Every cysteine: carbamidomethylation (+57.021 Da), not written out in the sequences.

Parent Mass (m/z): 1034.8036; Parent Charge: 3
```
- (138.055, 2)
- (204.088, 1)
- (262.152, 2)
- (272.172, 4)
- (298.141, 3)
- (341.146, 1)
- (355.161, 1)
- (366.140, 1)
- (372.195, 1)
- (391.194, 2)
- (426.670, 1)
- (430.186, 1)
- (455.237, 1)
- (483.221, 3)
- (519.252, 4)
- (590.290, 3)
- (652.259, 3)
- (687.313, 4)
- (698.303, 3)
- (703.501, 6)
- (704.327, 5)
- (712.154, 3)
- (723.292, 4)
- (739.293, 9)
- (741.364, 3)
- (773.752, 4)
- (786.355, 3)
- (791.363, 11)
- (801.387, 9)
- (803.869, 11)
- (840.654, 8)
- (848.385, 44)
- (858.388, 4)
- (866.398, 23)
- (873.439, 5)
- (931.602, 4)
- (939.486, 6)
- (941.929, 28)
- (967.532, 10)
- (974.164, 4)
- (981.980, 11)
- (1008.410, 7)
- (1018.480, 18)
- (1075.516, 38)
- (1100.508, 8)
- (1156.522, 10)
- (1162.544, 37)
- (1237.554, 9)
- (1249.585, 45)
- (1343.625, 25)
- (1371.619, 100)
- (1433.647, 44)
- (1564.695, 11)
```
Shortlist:
  EAASASGARPEESQPAEGQSSGGLGSNAGAESR, 0.90
Modified residues: none
Elemental formula: C121H196N42O54
Calculated monoisotopic mass: 3101.3882 Da
Mass error: +0.2 ppm
Share of listed intensity explained: 64%
Backbone bonds with an ion: 15 of 32
Annotated peaks: 1371.619 b14; 1249.585 y14; 848.385 y9; 1075.516 y12; 1162.544 y13; 1343.625 a14; 866.398 y19²⁺; 1018.480 y11; 791.363 y8; 1156.522 b12; 801.387 b9; 704.327 y7; 519.252 y5; 687.313 y7-NH3; 590.290 y6; 483.221 internal-PAEGQ; 298.141 internal-PAE; 391.194 y3; 262.152 y2; 355.161 internal-PAEG; 341.146 b4-H2O; 430.186 b5

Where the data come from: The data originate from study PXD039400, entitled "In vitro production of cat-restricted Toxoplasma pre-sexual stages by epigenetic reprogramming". The study covers Homo sapiens and Toxoplasma gondii RH. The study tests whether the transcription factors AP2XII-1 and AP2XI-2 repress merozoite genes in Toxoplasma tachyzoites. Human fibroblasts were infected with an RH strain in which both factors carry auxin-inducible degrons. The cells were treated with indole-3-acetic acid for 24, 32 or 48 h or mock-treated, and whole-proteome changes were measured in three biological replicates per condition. Enzymatic digestion was performed using trypsin. The peptides were measured on Q Exactive HF.